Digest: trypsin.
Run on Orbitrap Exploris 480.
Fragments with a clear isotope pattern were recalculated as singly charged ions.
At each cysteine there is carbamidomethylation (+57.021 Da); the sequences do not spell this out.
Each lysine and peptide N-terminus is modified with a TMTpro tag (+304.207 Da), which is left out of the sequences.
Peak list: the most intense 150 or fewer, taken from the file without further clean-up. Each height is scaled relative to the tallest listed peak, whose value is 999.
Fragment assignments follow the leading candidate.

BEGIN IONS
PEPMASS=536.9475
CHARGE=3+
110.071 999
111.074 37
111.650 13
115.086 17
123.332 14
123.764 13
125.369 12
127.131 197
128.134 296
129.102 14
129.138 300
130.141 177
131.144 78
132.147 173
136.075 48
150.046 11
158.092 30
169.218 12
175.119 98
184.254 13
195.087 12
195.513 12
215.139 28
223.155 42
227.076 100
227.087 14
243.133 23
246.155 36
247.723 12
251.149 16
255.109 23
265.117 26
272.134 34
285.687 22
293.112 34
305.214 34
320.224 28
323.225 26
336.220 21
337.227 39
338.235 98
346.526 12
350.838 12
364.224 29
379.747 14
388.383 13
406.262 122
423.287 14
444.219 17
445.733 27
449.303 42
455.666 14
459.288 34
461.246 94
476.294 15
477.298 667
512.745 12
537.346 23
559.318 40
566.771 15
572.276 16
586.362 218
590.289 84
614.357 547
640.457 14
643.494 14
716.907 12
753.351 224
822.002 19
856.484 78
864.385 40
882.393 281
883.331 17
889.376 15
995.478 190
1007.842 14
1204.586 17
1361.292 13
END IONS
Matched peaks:
y1 175.119
y4 461.246
y5 590.289
y6 753.351
y7 882.393
y8 995.478
y9++ 566.771
b1 406.262
b2 477.298
b3 614.357
b4++ 364.224
b5 856.484
y1-NH3 158.092
y2-NH3 272.134
y4-NH3 444.219
y5-H2O 572.276
y7-H2O 864.385
b2-H2O 459.288
a2 449.303
a3 586.362
int IE-CO 215.139
int HI-CO 223.155
int IE 243.133
int HI 251.149
int EY-CO 265.117
int EY 293.112
imm H 110.071
imm Y 136.075
cleaved tag 305.214
tag reporter 127.131
tag reporter 128.134
tag reporter 129.138
tag reporter 130.141
tag reporter 131.144
tag reporter 132.147
imm H isotope 111.074
Peptide: TAHIEYETANR (confidence 99%)
Elemental formula: C63[13C]7H110N18[15N]2O23
Monoisotopic mass: 1607.8228 Da
Bonds covered: 8 of 10
Observed mass: 1607.821 Da
Termini: one end was not made by the enzyme
Stretches of unproven order: T8-N10